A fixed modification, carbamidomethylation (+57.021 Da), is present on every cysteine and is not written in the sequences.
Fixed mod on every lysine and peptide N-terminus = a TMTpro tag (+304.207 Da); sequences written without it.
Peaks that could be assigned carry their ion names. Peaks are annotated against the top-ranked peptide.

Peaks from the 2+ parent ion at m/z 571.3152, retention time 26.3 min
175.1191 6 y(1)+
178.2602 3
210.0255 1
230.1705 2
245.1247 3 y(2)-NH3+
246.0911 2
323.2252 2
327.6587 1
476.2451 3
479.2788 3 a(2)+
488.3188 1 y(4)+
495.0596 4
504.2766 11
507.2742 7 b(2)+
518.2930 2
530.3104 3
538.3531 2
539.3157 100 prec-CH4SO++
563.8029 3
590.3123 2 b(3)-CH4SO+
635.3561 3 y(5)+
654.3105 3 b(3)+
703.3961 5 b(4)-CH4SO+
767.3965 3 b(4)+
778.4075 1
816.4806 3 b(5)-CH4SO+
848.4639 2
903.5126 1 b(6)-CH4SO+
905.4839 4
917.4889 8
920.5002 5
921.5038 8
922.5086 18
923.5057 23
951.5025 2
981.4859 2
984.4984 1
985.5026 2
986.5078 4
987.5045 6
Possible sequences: {"SDM(+15.99)LLSR": "fairly confident"}
Mass error: +2.2 ppm; Explained intensity: 53%; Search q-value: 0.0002; Protein's organism: Mus musculus; Measured neutral mass: 1140.616 Da

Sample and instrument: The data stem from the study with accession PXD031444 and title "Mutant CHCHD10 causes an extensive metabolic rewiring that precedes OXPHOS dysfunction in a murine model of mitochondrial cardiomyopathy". Material from Mus musculus was analysed. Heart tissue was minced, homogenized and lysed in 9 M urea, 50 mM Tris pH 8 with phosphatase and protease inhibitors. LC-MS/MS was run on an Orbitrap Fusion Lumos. Sample details: material: heart. Proteins were subjected to digestion with trypsin. The measurements used Orbitrap Fusion Lumos as the mass spectrometer and HCD for fragmentation.